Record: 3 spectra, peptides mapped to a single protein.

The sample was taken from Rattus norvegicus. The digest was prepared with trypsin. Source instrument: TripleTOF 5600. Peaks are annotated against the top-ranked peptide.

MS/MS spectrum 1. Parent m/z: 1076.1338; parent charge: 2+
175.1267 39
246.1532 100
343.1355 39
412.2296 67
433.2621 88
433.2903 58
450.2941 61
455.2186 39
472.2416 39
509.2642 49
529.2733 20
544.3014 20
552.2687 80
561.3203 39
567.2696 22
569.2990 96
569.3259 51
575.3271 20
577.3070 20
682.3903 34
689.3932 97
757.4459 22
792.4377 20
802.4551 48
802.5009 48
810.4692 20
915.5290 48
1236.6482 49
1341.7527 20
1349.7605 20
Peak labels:
- y2, 246.1532
- y4, 472.2416
- y5, 569.2990
- y6, 682.3903
- y11, 1236.6482
- y12, 1349.7605
- b1, 433.2621
- b2, 561.3203
- b3, 689.3932
- b4, 802.4551
- b5, 915.5290
- b9, 1341.7527
- y4-NH3, 455.2186
- y5-NH3, 552.2687
- y7-H2O, 792.4377
- b2-NH3, 544.3014
Peptide matches:
  [iTRAQ8plex]-QQQLLAQNLQLPPEAR | near certain

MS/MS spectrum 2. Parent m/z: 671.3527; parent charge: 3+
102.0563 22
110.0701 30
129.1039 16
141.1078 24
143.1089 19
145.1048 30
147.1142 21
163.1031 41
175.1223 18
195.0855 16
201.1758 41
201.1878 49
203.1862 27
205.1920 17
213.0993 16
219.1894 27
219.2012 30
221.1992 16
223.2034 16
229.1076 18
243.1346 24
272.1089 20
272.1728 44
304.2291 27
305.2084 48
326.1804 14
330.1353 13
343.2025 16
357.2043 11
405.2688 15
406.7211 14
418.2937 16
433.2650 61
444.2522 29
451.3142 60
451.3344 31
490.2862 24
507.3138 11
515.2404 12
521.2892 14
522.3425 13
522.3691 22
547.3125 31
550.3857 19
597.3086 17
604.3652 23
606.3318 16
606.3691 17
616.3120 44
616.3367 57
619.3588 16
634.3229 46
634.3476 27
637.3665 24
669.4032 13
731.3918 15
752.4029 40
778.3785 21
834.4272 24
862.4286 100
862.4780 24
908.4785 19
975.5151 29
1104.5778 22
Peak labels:
- y1, 451.3142
- y2, 522.3425
- y3, 637.3665
- y4, 752.4029
- y6, 908.4785
- b1, 433.2650
- b2, 490.2862
- b3, 547.3125
- b4, 634.3476
- b5, 731.3918
- b6, 862.4286
- b7, 975.5151
- b8, 1104.5778
- y3-H2O, 619.3588
- y5-NH3, 834.4272
- b4-H2O, 616.3367
- a1, 405.2688
- intact tag, 305.2084
Peptide matches:
  [iTRAQ8plex]-QGGSPMIEGVDDAK[iTRAQ8plex] | near certain

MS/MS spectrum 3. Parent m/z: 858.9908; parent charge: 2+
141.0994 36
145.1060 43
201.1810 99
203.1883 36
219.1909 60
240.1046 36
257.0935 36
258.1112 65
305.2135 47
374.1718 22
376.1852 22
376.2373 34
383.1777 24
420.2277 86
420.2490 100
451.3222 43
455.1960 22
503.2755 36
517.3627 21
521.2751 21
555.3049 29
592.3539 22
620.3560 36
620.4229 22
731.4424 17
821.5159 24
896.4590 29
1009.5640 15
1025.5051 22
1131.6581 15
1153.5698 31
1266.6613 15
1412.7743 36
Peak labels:
- y1, 451.3222
- y4, 821.5159
- b3, 620.3560
- b5, 896.4590
- b6, 1025.5051
- b7, 1153.5698
- b8, 1266.6613
- b2-H2O, 503.2755
- a3, 592.3539
- internal VFE, 376.1852
- intact tag, 305.2135
Peptide matches:
  [iTRAQ8plex]-DTVFEEQIK[iTRAQ8plex] | near certain

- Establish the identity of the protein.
  Unconventional myosin-Va (Myo5a, Q9QYF3).